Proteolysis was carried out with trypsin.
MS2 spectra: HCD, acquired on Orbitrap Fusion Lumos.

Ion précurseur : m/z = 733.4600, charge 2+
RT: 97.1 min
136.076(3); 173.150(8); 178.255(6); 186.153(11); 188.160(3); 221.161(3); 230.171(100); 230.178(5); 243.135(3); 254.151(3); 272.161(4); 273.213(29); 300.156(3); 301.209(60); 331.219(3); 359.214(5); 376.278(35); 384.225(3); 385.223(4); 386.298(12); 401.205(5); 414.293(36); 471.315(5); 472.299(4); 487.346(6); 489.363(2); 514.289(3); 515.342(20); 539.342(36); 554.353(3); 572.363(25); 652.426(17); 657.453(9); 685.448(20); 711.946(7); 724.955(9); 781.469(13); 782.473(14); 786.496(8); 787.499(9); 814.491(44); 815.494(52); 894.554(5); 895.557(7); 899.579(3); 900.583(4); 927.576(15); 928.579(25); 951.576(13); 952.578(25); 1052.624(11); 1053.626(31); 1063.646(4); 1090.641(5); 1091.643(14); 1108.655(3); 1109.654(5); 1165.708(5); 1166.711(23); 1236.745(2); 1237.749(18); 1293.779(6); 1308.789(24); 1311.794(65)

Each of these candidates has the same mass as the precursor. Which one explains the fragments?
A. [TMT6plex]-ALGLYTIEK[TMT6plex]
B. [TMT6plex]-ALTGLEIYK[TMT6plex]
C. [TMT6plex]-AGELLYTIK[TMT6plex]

B, that is, [TMT6plex]-ALTGLEIYK[TMT6plex].

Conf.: 0.99
Labelled peaks: 136.076 imm. Y, 230.171 cleaved tag, 243.135 internal LE, 254.151 internal LTG-H2O, 272.161 internal LTG, 273.213 a1, 300.156 internal GLE, 301.209 b1, 376.278 y1, 386.298 a2, 401.205 internal TGLE, 414.293 b2, 487.346 a3, 515.342 b3, 539.342 y2, 554.353 b4-H2O, 572.363 b4, 652.426 y3, 657.453 a5, 685.448 b5, 781.469 y4, 786.496 a6, 787.499 a6 isotope, 814.491 b6, 894.554 y5, 899.579 a7, 927.576 b7, 951.576 y6, 1052.624 y7, 1090.641 b8, 1165.708 y8